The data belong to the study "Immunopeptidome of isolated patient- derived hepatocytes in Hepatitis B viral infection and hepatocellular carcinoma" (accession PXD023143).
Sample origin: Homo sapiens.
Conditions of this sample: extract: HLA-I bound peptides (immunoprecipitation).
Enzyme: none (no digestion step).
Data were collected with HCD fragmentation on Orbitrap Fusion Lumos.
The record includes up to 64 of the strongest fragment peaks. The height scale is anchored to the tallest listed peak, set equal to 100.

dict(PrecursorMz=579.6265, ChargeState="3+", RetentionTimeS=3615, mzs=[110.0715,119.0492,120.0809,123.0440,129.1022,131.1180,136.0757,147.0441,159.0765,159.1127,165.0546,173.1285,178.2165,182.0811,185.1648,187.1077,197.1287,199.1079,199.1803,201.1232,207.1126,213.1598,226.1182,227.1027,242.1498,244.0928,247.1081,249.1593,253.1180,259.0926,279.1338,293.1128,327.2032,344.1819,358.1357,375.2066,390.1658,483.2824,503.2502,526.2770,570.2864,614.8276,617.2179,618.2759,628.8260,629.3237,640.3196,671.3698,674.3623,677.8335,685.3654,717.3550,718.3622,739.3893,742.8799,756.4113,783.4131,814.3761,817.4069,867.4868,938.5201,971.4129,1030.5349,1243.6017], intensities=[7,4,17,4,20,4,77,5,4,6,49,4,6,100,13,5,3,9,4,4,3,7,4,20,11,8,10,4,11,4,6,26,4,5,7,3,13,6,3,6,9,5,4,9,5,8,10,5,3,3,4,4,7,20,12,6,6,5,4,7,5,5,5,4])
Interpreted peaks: y1 +Y 182.0811, y2 +A 253.1180, b2 +IQ 242.1498, b4 +FH 526.2770, b5 +N 640.3196, b6 +V 739.3893, b7 +K 867.4868, b10++ +PEY 628.8260, b11++ +L 685.3654, b12++ +D 742.8799, int. PE-CO 199.1079, int. PE 227.1027, int. EY 293.1128, int. PEY 390.1658, int. PEYL 503.2502, int. PEYLD 618.2759, H immonium 110.0715, F immonium 120.0809, Y immonium 136.0757
First choice: IQFHNVKPEYLDAY, 0.99
Mass error: +0.4 ppm | Share of listed intensity explained: 56% | Cleavages seen: 9 of 13 | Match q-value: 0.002 | Protein's organism: Homo sapiens | Neutral mass: 1735.858 Da | Order taken from the database: I1-Q2, F3-H4, P8-Y10